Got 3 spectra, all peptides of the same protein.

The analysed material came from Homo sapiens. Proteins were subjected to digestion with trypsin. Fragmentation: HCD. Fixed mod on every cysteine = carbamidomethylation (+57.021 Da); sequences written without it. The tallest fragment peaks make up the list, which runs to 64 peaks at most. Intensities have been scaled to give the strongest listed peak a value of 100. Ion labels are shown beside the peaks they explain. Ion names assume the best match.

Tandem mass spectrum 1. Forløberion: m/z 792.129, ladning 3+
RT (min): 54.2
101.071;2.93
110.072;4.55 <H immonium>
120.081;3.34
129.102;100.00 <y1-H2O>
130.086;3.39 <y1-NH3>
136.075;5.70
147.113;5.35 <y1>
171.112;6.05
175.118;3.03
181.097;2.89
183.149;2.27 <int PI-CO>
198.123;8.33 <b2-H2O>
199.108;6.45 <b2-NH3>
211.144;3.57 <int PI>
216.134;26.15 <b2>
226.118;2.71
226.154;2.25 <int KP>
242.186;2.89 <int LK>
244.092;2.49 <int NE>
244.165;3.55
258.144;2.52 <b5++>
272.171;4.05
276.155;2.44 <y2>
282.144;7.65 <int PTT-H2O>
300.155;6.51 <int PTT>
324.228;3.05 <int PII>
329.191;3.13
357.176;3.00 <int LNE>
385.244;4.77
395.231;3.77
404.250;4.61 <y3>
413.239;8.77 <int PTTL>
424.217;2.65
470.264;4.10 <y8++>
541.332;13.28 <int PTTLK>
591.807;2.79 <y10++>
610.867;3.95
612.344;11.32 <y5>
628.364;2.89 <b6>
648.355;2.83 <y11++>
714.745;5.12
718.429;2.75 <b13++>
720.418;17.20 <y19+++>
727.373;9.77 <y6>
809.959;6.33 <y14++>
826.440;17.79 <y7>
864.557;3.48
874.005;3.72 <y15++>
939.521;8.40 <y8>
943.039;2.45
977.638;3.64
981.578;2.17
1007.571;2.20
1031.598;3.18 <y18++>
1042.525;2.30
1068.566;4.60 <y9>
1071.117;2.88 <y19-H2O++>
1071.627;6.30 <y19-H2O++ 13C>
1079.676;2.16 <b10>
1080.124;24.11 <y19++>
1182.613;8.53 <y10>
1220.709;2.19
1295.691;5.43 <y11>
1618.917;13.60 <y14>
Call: SKPTTLKPIILNEIVDAHKEK [0.99]

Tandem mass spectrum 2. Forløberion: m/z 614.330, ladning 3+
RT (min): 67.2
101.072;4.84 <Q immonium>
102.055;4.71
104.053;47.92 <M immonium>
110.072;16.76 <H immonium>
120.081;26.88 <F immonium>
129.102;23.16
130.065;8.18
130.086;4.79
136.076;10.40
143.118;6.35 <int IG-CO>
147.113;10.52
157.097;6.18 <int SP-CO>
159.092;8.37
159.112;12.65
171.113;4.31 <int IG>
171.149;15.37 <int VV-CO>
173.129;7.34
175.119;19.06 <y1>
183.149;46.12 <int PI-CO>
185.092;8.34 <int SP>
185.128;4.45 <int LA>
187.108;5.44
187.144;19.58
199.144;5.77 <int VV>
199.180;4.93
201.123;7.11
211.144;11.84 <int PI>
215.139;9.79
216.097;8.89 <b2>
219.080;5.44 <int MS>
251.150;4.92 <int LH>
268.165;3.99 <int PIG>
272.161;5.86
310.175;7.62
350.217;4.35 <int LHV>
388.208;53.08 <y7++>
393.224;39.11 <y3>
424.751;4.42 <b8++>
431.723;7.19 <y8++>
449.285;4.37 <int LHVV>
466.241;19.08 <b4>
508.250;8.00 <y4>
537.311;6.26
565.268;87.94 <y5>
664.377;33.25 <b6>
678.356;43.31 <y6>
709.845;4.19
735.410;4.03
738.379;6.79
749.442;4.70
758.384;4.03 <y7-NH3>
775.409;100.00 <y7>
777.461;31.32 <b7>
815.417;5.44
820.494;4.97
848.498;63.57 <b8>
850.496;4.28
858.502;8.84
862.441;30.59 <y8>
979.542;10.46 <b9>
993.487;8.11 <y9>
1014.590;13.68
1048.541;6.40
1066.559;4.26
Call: SQLHVVLAMSPIGDAFR [0.99]

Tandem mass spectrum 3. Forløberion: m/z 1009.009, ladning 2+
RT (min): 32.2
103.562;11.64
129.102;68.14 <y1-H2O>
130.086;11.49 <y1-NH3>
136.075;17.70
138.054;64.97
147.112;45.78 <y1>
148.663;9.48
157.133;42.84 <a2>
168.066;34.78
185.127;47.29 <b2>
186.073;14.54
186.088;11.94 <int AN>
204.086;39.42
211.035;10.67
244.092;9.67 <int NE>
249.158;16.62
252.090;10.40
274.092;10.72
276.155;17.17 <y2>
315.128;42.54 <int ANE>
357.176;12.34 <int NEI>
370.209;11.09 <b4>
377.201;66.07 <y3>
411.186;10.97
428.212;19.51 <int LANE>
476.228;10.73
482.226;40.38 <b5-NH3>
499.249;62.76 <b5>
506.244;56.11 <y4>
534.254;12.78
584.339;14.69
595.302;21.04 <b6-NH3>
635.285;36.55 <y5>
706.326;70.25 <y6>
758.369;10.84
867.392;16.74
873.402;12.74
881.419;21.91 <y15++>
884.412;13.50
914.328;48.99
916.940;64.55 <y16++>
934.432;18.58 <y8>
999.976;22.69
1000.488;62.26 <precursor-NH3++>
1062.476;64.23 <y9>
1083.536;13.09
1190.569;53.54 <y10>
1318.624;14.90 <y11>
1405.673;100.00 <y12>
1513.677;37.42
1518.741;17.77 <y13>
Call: ALANEISQKQEVAEETEK [0.99]

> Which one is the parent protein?
Dynein axonemal heavy chain 7 (DNAH7, Q8WXX0).